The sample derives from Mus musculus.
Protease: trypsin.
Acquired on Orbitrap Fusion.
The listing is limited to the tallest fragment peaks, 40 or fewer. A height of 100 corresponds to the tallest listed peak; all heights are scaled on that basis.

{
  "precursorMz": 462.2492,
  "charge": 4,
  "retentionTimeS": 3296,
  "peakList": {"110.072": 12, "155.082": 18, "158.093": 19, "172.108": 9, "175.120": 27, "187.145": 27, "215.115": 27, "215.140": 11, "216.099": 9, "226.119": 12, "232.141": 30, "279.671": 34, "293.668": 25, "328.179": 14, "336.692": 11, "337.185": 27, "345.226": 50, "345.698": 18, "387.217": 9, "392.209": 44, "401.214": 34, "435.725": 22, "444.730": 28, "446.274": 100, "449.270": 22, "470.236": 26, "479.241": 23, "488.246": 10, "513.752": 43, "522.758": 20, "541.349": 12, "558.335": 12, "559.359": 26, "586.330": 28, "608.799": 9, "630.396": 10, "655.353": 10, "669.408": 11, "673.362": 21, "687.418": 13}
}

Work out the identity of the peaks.
y4+ 446.274
y3+ 345.226
b5-H2O++ 392.209
b5++ 401.214
y2+ 232.141
b3+ 586.330
b6++ 444.730
int LT-CO 187.145
b4++ 337.185
y2-NH3+ 215.115
y1+ 175.120
y5+ 559.359
b3++ 293.668
b7-H2O++ 479.241
b6-H2O++ 435.725
b2+ 449.270
b4+ 673.362
b8-H2O++ 522.758
y1-NH3+ 158.093
int PG 155.082
b4-H2O++ 328.179
y7+ 687.418
immonium H 110.072
a3+ 558.335
int PGA 226.119
y5-H2O+ 541.349
y7-H2O+ 669.408
int LT 215.140
y6+ 630.396
b7++ 488.246
b4-H2O+ 655.353
int SQ 216.099
b10++ 608.799

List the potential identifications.
(tmtpro)-GSHSQSSSPGALTLGR - secure, 99%